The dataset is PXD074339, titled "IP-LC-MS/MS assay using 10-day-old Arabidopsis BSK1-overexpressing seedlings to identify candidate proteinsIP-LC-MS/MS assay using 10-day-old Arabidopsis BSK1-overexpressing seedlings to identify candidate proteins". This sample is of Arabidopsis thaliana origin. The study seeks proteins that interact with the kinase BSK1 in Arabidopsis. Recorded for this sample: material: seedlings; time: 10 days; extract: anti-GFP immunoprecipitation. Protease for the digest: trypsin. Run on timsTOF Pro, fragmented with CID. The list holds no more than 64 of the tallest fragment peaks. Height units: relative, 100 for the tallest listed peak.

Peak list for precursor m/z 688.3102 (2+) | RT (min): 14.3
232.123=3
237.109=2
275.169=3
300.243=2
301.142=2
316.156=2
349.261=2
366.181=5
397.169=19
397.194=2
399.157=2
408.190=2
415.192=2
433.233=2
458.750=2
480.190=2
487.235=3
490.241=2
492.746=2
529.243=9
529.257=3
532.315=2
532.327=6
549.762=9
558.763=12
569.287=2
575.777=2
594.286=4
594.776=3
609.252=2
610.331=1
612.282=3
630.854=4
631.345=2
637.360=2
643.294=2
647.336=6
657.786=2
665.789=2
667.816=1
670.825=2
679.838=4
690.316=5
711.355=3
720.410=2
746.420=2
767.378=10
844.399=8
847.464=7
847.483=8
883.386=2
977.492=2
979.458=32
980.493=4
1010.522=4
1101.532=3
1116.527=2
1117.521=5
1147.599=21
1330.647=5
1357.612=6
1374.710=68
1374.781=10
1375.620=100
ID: M(+57.02)AHPDGEYATAR (25%) or (+57.02)-MAHPDGEYATAR (10%)
The doubt is over which residue is modified.
Fragment ions (top candidate): b3 = 397.169, y10-H2O^2 = 549.762, y10^2 = 558.763, y11^2 = 594.286, b5 = 609.252, y7 = 767.378, y9 = 979.458, y10 = 1116.527, parent = 1375.620